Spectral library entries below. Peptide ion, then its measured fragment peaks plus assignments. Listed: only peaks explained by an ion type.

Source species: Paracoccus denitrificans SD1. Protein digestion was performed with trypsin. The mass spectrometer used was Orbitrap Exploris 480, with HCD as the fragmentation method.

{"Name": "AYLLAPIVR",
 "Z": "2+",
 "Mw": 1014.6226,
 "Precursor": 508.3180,
 "mz_values": [72.081, 86.097, 136.076, 157.134, 175.119, 185.129, 199.181, 207.113, 227.175, 235.108, 242.666, 348.192, 467.298, 484.324, 555.363, 668.445, 781.529],
 "intensity_values": [14, 100, 38, 17, 10, 8, 11, 65, 10, 64, 5, 21, 6, 39, 50, 60, 43],
 "ion": ["Imm-V", "Imm-L/I", "Imm-Y", "internal LA-CO", "y1", "internal LA", "internal LL-CO", "a2", "internal LL", "b2", "y4 2+", "b3", "y4-NH3", "y4", "y5", "y6", "y7"]}
Posterior probability: 0.99

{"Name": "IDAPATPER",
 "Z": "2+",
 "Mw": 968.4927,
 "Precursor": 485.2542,
 "mz_values": [70.066, 74.061, 86.097, 141.102, 169.097, 175.119, 201.124, 229.118, 270.146, 300.155, 326.674, 335.679, 362.193, 371.198, 384.187, 401.214, 502.263, 573.298, 670.351, 741.387, 856.416],
 "intensity_values": [58, 2, 100, 13, 16, 13, 19, 78, 4, 13, 19, 72, 5, 9, 5, 15, 14, 30, 75, 32, 23],
 "ion": ["Imm-P", "Imm-T", "Imm-L/I", "internal AP-CO", "internal AP", "y1", "a2", "b2", "internal PAT", "b3", "y6-H2O 2+", "y6 2+", "y7-H2O 2+", "y7 2+", "y3-NH3", "y3", "y4", "y5", "y6", "y7", "y8"]}
Posterior probability: 0.99

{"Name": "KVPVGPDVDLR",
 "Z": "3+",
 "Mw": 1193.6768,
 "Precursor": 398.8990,
 "mz_values": [84.081, 86.097, 88.040, 175.118, 228.170, 254.150, 270.108, 288.203, 325.223, 357.693, 403.230, 453.318, 466.230, 481.311, 502.298, 617.324, 693.394, 714.377, 771.398],
 "intensity_values": [84, 14, 36, 17, 11, 21, 14, 100, 16, 34, 37, 13, 20, 19, 33, 56, 13, 14, 18],
 "ion": ["Imm-K-NH3", "Imm-L/I", "Imm-D", "y1", "b2", "internal PVG", "internal GPD", "y2", "b3", "y6 2+", "y3", "a5", "internal PVGPD", "b5", "y4", "y5", "b7", "y6", "y7"]}
Posterior probability: 0.99

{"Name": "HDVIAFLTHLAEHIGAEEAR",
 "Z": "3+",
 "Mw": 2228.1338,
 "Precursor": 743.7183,
 "mz_values": [175.119, 246.156, 253.093, 334.151, 352.161, 441.722, 465.245, 508.770, 517.774, 536.282, 574.315, 598.307, 609.835, 632.300, 666.836, 674.355, 717.362, 737.710, 773.901, 796.436, 847.436, 847.937, 879.471, 882.442, 882.955, 883.453, 897.482, 939.497, 989.032, 1011.483, 1046.545, 1082.521, 1195.609, 1332.664, 1433.720, 1434.718],
 "intensity_values": [9, 30, 100, 21, 47, 8, 25, 12, 24, 16, 17, 8, 13, 55, 22, 13, 17, 8, 11, 12, 20, 23, 13, 33, 40, 55, 17, 37, 36, 30, 35, 66, 32, 15, 8, 9],
 "ion": ["y1", "y2", "b2", "b3-H2O", "b3", "y8 2+", "b4", "b9-H2O 2+", "b9 2+", "b5", "b10 2+", "y11 2+", "b11 2+", "y6", "y12 2+", "b12 2+", "y13 2+", "prec-H2O 3+", "y14 2+", "b7", "y15 2+", "y15 2+ isotope", "b8-H2O", "y8", "y16 2+", "y16 2+ isotope", "b8", "y17 2+", "y18 2+", "y9", "y19 2+", "y10", "y11", "y12", "y13", "y13 isotope"]}
Posterior probability: 0.99

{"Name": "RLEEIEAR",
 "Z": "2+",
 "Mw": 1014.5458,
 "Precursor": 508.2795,
 "mz_values": [86.097, 102.056, 112.087, 157.109, 158.092, 175.119, 246.156, 499.768, 528.279, 641.362, 770.404, 859.451],
 "intensity_values": [62, 19, 13, 10, 14, 100, 70, 44, 10, 8, 42, 9],
 "ion": ["Imm-L/I", "Imm-E", "Imm-R-NH3", "y1-H2O", "y1-NH3", "y1", "y2", "prec-NH3 2+", "b4", "b5", "b6", "y7"]}
Posterior probability: 0.99